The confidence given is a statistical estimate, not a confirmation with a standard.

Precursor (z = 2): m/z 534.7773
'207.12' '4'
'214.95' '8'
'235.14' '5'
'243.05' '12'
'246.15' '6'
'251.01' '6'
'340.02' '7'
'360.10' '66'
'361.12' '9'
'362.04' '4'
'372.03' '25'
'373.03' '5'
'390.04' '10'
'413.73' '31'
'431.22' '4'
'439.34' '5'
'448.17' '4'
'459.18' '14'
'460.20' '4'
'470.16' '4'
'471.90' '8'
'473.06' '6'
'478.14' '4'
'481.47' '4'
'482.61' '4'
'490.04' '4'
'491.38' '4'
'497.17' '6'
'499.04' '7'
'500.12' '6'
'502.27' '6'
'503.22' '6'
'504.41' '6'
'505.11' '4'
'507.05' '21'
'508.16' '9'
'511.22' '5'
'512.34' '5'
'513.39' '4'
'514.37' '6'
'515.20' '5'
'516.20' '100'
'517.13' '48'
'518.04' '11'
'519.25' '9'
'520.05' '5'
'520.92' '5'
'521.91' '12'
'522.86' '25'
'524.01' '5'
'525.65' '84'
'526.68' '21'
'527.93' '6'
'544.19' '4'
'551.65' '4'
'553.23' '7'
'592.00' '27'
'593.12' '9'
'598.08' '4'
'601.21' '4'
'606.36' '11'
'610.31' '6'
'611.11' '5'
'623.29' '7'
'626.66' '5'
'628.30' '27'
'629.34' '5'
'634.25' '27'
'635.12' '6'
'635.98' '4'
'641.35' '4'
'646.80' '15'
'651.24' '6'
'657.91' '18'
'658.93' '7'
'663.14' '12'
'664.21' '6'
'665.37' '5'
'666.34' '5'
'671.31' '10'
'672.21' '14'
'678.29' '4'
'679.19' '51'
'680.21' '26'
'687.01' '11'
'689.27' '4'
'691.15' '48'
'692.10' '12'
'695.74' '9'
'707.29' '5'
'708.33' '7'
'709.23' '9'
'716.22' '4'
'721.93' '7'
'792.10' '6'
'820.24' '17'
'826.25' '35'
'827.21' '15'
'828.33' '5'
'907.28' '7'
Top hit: ELFYGVNAR (prob. 99%)
Matched intensity: 41%
Bonds covered: 6 of 8
Measured neutral mass: 1067.540 Da
Assignments: 246.15 [y2], 360.10 [y3], 459.18 [y4], 516.20 [y5], 679.19 [y6], 826.25 [y7], 413.73 [y7++], 243.05 [b2], 390.04 [b3], 553.23 [b4], 709.23 [b6], 372.03 [b3-H2O], 525.65 [p-H2O++], 361.12 [y3 iso1], 373.03 [b3-H2O iso1], 460.20 [y4 iso1], 680.21 [y6 iso1], 827.21 [y7 iso1]

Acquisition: Taxon: Ceratopteris richardii. Sample conditions: run type: fraction series; material: frond extract; extract: native extract, size exclusion chromatography. Protease for the digest: trypsin. Acquisition was done on Orbitrap Fusion. Fragments were measured at unit resolution, so match them within 0.5 m/z.